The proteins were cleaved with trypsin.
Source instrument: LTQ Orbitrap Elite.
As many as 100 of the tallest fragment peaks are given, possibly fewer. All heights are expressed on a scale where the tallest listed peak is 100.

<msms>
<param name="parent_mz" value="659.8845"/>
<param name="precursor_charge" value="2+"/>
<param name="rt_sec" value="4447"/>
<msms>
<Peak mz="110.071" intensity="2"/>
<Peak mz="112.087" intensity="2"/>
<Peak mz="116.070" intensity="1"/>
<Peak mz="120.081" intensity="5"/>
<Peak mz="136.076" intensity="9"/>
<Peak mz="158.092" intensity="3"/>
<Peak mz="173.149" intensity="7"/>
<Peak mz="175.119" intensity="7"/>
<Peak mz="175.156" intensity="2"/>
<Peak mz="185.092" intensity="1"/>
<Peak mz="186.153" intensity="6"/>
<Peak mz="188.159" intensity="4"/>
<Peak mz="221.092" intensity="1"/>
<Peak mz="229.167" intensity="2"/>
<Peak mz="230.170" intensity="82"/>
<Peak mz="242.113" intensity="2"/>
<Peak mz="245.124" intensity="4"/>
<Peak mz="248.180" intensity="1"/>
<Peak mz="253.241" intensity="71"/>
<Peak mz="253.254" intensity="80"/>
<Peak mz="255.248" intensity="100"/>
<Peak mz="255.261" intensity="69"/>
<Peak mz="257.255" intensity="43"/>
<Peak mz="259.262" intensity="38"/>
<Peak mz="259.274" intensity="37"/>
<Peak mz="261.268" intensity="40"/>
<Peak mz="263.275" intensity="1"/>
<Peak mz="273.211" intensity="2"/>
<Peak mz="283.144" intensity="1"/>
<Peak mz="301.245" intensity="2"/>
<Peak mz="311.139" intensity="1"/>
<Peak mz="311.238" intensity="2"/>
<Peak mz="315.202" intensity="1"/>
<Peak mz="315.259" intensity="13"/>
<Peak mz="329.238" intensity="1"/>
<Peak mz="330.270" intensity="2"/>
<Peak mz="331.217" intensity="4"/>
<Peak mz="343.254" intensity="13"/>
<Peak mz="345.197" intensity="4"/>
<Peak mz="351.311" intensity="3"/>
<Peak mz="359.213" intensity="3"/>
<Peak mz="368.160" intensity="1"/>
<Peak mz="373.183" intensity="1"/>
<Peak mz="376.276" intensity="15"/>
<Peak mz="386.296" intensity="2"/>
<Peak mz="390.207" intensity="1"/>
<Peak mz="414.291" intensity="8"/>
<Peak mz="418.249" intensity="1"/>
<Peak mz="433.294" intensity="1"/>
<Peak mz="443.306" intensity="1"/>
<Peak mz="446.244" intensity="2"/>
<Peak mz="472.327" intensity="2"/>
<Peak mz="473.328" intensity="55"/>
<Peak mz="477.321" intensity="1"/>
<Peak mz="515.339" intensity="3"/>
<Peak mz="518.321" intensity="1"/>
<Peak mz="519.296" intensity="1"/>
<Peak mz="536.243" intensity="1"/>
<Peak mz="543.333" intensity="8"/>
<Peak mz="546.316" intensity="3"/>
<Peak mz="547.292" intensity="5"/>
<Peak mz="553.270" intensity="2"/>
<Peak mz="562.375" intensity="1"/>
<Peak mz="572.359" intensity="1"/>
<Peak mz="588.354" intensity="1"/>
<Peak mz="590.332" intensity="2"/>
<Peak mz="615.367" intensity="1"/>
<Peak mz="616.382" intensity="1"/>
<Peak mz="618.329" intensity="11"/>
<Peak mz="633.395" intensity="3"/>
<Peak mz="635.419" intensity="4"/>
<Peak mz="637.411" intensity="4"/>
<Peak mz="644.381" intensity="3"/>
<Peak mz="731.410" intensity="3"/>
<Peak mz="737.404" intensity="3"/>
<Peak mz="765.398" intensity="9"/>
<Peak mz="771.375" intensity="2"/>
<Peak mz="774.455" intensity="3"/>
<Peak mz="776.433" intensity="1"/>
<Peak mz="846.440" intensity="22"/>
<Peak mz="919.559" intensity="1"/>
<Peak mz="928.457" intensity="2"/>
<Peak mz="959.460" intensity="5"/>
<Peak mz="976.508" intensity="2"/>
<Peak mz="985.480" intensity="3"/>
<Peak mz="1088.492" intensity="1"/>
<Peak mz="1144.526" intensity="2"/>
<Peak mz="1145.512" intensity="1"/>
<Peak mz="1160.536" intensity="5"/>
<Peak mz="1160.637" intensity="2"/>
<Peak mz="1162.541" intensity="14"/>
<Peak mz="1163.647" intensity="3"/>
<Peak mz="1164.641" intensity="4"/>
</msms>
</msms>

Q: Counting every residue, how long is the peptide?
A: Its length is 8 residues.

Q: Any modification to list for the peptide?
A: Yes. To be listed: a TMT 6/10/11-plex tag on the N-terminus and a TMT 6/10/11-plex tag on K8.

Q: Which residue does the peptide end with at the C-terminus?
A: Lysine [K].

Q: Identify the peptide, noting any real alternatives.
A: [TMT6plex]-LAETSDPK[TMT6plex] - 99%

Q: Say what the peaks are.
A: whole tag 230.170; y2+ 473.328; b6+ 846.440; y1+ 376.276; b1+ 343.254; a1+ 315.259; b2+ 414.291; b3+ 543.333; b4+ 644.381; a3+ 515.339; b5+ 731.410; y7+ 976.508; a2+ 386.296; y5+ 776.433; a4+ 616.382; y3+ 588.354
Probable second peptide in the scan: [TMT6plex]-ESTAFYGASR/2 at m/z 659.34, with y1+ 175.119; y4+ 390.207; b2+ 446.244; b3+ 547.292; y5+ 553.270; b4+ 618.329; b5+ 765.398; y7+ 771.375; b6+ 928.457; y9+ 959.460; b7+ 985.480